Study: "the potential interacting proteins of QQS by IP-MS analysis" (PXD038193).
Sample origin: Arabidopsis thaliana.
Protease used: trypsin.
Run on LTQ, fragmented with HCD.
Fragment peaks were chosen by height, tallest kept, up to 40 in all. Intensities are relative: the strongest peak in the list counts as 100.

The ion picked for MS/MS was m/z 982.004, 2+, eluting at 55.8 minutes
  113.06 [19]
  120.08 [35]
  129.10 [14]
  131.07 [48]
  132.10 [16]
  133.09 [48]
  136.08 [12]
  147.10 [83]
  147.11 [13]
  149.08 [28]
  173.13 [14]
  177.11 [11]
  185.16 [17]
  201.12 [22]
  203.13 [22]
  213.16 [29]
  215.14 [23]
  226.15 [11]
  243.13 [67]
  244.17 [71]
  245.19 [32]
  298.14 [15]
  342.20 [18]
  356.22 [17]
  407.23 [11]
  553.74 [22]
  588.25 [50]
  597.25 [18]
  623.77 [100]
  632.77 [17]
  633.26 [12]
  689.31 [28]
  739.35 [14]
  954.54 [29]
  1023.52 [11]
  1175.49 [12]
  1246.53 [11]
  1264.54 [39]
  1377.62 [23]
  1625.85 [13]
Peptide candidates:
1) YGVGGVC(cam)NGGGGASALVLELL 0.60
Peak annotations: y1 132.10; imm Y 136.08; y2 245.19; y3-H2O 356.22; b14-H2O 1175.49; b15-H2O 1246.53; b15 1264.54; b16 1377.62; y18-H2O 1625.85